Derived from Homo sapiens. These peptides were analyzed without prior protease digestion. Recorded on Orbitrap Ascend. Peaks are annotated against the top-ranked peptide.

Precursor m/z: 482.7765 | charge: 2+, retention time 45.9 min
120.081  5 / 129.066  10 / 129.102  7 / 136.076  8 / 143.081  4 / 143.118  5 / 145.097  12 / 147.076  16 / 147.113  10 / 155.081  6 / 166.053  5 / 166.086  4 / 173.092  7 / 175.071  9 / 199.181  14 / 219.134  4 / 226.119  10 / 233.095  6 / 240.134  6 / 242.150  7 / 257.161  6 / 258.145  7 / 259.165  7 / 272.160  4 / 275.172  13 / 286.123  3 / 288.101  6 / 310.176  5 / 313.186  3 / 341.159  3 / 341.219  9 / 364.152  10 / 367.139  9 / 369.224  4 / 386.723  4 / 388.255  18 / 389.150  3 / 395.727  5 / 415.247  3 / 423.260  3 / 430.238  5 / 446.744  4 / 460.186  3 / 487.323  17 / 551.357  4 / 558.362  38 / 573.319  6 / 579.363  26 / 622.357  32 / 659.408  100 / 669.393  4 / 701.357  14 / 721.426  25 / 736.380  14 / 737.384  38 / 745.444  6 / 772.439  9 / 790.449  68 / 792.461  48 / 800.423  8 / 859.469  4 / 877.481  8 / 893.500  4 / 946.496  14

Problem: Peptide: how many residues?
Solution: The peptide is 9 residues long.

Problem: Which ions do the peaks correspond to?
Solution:
147.11,y1
310.18,y2
423.26,y3
622.36,y5
721.43,y6
792.46,y7
173.09,b2
129.10,y1-18
155.08,b2-18
226.12,b3-18
800.42,b8-18
145.10,a2
242.15,internal-AVA
272.16,internal-TAV
313.19,internal-AQL
136.08,immonium Y

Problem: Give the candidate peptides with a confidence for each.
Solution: ATAVAQLYK
Certainty: 99%
Alternatives: none

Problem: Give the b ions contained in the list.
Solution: b2.

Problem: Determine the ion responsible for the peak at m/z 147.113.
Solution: It is y1 at m/z 147.113: the last residue (K), charge 1+.

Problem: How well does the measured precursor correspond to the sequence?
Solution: The theoretical value, m/z 482.7767, yields a relative error of -0.5 ppm.